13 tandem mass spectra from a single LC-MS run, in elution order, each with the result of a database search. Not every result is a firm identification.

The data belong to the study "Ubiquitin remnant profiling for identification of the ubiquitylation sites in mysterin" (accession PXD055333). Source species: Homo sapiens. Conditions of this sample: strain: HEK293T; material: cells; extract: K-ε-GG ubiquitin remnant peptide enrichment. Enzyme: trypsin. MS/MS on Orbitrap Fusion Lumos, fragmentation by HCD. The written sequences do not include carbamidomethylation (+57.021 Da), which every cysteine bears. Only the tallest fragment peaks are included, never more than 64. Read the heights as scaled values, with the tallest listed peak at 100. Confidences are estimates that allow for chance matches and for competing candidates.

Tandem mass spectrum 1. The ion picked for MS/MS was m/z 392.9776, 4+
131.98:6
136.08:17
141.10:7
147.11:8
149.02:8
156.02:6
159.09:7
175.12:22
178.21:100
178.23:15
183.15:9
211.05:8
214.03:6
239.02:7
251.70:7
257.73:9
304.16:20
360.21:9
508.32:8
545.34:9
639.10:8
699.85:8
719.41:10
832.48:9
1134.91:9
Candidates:
1) K[GG]FLHPLLSSKER (confidence 0.85)
2) other (confidence 0.15)
Peak identities:
175.12,y1
304.16,y2
360.21,y6^2
719.41,y6
832.48,y7

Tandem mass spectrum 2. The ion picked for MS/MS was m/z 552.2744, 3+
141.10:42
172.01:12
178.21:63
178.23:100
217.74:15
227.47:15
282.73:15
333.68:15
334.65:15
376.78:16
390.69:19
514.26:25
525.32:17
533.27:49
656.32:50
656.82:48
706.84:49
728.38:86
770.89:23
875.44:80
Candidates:
1) K[GG]TGNQHFGYLYGR (confidence 0.90)
Peak identities:
390.69,b6^2
656.32,y11^2
706.84,y12^2
728.38,y6
875.44,y7

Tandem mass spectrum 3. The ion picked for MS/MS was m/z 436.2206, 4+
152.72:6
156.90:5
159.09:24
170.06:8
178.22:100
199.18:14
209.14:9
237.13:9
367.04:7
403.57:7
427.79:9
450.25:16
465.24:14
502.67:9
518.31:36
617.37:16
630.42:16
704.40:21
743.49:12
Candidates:
1) HVLDNSGEWSVTK[GG]R (confidence 0.90)
Peak identities:
159.09,immonium W
209.14,a2
237.13,b2
465.24,b4
518.31,y3
617.37,y4
704.40,y5

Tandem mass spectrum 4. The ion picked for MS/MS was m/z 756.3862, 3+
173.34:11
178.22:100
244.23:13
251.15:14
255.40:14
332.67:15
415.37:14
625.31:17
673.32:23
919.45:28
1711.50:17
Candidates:
1) LHNQK[GG]TGQEVVFVAEPDNK (confidence 0.60)
2) other (confidence 0.40)
Peak identities:
251.15,b2
625.31,b10^2
673.32,y6
919.45,y8

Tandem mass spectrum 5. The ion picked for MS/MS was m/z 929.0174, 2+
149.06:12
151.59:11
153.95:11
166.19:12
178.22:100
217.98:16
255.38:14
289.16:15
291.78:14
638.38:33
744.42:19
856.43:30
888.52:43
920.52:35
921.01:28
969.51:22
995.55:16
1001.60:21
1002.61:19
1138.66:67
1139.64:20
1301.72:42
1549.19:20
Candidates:
1) LGAQSVYHLHIHVLGGR (confidence 0.90)
Peak identities:
289.16,y3
638.38,y6
744.42,y13^2
856.43,b8
888.52,y8
920.52,precursor-NH3^2
969.51,b9
1001.60,y9
1138.66,y10
1301.72,y11

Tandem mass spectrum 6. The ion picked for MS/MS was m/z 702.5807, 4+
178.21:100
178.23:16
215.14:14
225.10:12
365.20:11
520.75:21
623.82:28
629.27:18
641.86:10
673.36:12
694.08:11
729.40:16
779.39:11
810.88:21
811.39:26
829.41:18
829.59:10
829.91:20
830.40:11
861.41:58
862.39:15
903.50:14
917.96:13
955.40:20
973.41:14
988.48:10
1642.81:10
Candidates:
1) SHFEQWGTLTDCVVM[Oxidation]RDPNTK[GG]R (confidence 0.90)
Peak identities:
215.14,internal-TL
225.10,b2
365.20,y5^2
623.82,y9^2
629.27,b5
673.36,y10^2
729.40,y5
810.88,y12^2
811.39,y12^2 iso1
829.41,y13-CH4SO^2
829.91,y13-CH4SO^2 iso1
861.41,y13^2
917.96,y14^2
955.40,b8-H2O
973.41,b8
988.48,y16-NH3^2

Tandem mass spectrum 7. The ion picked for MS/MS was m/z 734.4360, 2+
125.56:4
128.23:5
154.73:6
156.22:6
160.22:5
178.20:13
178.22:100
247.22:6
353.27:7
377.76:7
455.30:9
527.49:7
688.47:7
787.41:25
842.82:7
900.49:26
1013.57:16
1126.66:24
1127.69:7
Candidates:
1) K[GG]VLIIGGGDGGVLR (confidence 0.90)
Peak identities:
455.30,b3
787.41,y9
900.49,y10
1013.57,y11
1126.66,y12

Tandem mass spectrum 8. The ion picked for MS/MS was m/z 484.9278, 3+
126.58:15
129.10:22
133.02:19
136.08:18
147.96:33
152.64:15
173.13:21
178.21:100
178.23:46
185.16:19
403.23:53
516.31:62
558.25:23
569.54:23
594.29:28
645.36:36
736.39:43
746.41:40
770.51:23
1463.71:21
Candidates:
1) K[GG]TSYLTELIDR (confidence 0.99)
Peak identities:
136.08,immonium Y
403.23,y3
516.31,y4
594.29,b4
645.36,y5
746.41,y6

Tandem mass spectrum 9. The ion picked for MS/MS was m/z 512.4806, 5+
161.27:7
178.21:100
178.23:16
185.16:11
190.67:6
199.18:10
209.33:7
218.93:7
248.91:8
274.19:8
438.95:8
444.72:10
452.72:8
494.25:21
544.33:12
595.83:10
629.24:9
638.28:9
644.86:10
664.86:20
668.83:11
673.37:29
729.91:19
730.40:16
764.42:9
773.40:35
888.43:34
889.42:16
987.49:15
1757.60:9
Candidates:
1) GVIHK[GG]DLKPENILVDNDFHIK (confidence 0.65)
2) GVIHKDLK[GG]PENILVDNDFHIK (confidence 0.25)
Same sequence; the site is what is uncertain.
Peak identities under the best match:
444.72,y7^2
494.25,y8^2
544.33,y4
664.86,b11-NH3^2
673.37,b11^2
729.91,b12^2
764.42,b6
773.40,y6
888.43,y7
987.49,y8

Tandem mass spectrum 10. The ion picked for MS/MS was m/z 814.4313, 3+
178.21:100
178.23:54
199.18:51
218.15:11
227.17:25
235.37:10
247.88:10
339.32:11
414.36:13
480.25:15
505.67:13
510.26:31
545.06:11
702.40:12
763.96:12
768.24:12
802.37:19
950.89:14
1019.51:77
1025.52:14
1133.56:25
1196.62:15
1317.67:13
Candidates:
1) LIGDAAK[GG]NQVALNPQNTVFDAK (confidence 0.90)
Peak identities:
199.18,a2
218.15,y2
227.17,b2
480.25,y4
510.26,y9^2
1019.51,y9
1025.52,b9
1133.56,y10
1317.67,y12

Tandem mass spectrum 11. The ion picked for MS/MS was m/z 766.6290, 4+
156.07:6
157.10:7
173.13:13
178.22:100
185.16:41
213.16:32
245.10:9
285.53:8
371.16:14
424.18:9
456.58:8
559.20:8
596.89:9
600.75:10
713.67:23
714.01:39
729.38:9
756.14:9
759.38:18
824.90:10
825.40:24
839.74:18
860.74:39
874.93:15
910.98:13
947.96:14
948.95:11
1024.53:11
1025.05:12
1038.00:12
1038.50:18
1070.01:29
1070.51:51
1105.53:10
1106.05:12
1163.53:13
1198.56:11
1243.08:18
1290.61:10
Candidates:
1) VIISAPSADAPM[Oxidation]FVMGVNHEK[GG]YDNSLK (confidence 0.55)
2) VIISAPSADAPM[Oxidation]FVMGVNHEKYDNSLK[GG] (confidence 0.30)
Same sequence; the site is what is uncertain.
Peak identities under the best match:
185.16,a2
213.16,b2
371.16,internal-PSAD
713.67,y17^3
714.01,y17^3 iso1
759.38,y12^2
824.90,y13^2
860.74,y22^3
947.96,y15^2
1070.01,y17^2
1070.51,y17^2 iso1
1105.53,y18^2
1198.56,y20^2
1290.61,y22^2

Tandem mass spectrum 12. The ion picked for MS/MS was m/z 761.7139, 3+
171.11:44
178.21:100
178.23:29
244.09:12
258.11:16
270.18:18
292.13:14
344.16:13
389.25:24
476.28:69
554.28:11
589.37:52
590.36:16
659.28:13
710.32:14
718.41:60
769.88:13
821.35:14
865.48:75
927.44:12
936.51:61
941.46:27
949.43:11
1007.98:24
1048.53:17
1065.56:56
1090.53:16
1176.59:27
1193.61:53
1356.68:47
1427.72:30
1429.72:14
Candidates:
1) GIVDQSQQAYQEAFEISK[GG]K (confidence 0.99)
Peak identities:
171.11,b2
244.09,internal-DQ
258.11,internal-QE
270.18,b3
292.13,internal-YQ
344.16,internal-QSQ
389.25,y2
476.28,y3
589.37,y4
718.41,y5
769.88,y12-NH3^2
865.48,y6
927.44,b9
936.51,y7
941.46,y15-NH3^2
1048.53,y8-NH3
1065.56,y8
1090.53,b10
1176.59,y9-NH3
1193.61,y9
1356.68,y10
1427.72,y11

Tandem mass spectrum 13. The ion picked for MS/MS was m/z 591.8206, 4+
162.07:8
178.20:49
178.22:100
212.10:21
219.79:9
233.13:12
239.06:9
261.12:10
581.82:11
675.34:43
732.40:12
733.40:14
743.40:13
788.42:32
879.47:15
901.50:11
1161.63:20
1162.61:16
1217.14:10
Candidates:
1) FKLDLDFPNLPYLLDGK[GG]NK (confidence 0.85)
2) other (confidence 0.15)
Peak identities:
675.34,y5
732.40,b6
743.40,y12^2
788.42,y6
879.47,b7
901.50,y7
1161.63,y9